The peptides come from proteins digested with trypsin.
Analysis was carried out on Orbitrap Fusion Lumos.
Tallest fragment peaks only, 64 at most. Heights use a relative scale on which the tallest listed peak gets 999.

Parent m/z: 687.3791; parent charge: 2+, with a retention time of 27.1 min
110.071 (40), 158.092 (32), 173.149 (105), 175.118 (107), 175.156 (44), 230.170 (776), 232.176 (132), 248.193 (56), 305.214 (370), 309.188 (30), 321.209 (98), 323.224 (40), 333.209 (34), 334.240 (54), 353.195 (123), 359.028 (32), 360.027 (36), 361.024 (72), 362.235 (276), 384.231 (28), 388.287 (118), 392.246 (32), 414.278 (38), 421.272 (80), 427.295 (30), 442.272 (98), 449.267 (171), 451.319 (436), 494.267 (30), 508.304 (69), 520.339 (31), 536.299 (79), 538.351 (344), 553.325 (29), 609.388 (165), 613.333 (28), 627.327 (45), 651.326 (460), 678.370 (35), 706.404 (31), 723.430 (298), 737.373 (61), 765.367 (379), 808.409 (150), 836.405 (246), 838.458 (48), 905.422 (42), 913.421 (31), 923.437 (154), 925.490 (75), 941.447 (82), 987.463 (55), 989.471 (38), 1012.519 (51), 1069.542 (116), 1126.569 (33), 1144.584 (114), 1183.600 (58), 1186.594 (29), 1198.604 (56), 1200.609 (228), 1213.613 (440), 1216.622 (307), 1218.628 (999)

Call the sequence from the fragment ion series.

The precursor appears at m/z 687.3791 with charge 2+; its neutral mass is 1372.744 Da.

From a start of water plus a proton (19.018), the y ions read from the C-terminal end:
y1 451.319: +432.301 = K(+304.21)
y2 538.351: +87.032 = S
y3 609.388: +71.037 = A
y4 723.430: +114.042 = N
y5 838.458: +115.028 = D
y6 925.490: +87.032 = S
y7 1012.519: +87.029 = S
Last y -> MH+ (whole peptide): 361.23 = G with the terminal +304.21

We read the b series from the N-terminus, starting from a proton (1.007):
b1 362.235: +361.228 = G with the terminal +304.21
b2 449.267: +87.032 = S
b3 536.299: +87.032 = S
b4 651.326: +115.027 = D
b5 765.367: +114.041 = N
b6 836.405: +71.038 = A
b7 923.437: +87.032 = S
From the end of the b ladder to the whole peptide (MH+, less water): 432.30 = K(+304.21)

The match is (+304.21)-GSSDNASK(+304.21) (calculated mass 1372.744 Da).

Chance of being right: 99%
Ion assignments: 305.214 (tag ion); 334.240 (a1); 362.235 (b1); 421.272 (a2); 449.267 (b2); 451.319 (y1); 508.304 (a3); 520.339 (y2-H2O); 536.299 (b3); 538.351 (y2); 609.388 (y3); 651.326 (b4); 678.370 (p-H2O^2+); 706.404 (y4-NH3); 723.430 (y4); 737.373 (a5); 765.367 (b5); 808.409 (a6); 836.405 (b6); 838.458 (y5); 905.422 (b7-H2O); 923.437 (b7); 925.490 (y6); 1012.519 (y7)